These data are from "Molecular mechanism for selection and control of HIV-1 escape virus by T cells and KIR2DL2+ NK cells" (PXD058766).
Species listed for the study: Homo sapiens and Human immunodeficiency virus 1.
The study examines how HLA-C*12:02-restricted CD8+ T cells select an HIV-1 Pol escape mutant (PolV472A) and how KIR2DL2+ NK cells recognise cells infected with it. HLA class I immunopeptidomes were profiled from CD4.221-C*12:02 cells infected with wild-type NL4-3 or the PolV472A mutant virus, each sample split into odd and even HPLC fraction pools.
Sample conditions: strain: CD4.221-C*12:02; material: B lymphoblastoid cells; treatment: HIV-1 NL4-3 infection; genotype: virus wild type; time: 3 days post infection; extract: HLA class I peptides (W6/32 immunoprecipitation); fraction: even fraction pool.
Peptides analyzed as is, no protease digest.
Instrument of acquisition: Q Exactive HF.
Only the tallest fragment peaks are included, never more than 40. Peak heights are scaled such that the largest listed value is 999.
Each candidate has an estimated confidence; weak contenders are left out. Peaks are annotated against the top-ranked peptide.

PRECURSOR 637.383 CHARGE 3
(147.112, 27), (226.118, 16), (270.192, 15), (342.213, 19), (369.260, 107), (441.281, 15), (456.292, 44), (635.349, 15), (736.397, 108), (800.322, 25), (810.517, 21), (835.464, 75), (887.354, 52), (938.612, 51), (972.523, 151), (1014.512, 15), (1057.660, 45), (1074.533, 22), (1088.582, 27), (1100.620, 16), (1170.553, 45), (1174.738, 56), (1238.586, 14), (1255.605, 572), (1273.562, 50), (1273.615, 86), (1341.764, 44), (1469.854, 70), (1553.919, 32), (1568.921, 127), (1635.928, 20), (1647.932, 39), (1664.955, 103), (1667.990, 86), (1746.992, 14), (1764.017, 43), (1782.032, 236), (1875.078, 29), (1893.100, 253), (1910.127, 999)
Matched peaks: y_1 at 147.112, b_2-NH3 at 226.118, b_3 at 342.213, b_4 at 441.281, y_5 at 635.349, y_6 at 736.397, b_7 at 810.517, y_7 at 835.464, b_8 at 938.612, y_8 at 972.523, b_9-H2O at 1057.660, y_9 at 1100.620, b_10 at 1174.738, y_11 at 1341.764, y_12 at 1469.854, y_13 at 1568.921, b_14-NH3 at 1647.932, b_14 at 1664.955, y_14 at 1667.990, b_15-NH3 at 1746.992, b_15 at 1764.017, y_15 at 1782.032, precursor at 1910.127
Sequences that fit:
* KNVVKIQKHVTFNQVK | 99%
Calculated monoisotopic mass: 1909.1262 Da | Cleavages seen: 12 of 15 | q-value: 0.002 | Residues whose order the peaks leave open: I6-Q7, F12-Q14